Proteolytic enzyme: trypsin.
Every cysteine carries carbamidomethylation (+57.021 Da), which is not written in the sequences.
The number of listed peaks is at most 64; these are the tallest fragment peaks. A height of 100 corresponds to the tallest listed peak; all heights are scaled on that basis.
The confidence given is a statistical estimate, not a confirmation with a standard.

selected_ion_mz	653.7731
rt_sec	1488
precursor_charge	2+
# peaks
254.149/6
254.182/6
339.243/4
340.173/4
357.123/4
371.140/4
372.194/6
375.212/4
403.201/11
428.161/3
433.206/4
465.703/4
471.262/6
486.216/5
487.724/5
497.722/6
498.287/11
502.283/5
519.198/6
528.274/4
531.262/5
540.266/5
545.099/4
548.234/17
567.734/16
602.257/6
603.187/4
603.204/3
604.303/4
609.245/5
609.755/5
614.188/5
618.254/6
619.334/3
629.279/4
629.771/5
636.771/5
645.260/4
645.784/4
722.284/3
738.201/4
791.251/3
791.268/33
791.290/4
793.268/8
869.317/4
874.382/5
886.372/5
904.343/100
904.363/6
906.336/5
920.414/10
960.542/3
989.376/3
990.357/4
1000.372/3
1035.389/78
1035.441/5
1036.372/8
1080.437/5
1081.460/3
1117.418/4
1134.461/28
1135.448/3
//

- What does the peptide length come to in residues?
  Peptide length = 11 residues.

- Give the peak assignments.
  433.206	y4+
548.234	y5+ +D
791.268	y6+ +Y(+79.97)
904.343	y7+ +L
1035.389	y8+ +M
1134.461	y9+ +V
567.734	y9++
618.254	y10++ +T
403.201	b4+
989.376	b8+
1117.418	y9-NH3+
609.245	y10-H2O++
254.149	b3-H2O+
645.260	precursor-NH3++
357.123	internal-LY(+79.97)
603.187	internal-MLY(+79.97)D

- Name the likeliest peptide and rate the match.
  ATVMLY(+79.97)DDGNK
Certainty: firm

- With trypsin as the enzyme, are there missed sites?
  No.

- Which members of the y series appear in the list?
  y4, y5, y6, y7, y8, y9 and y10.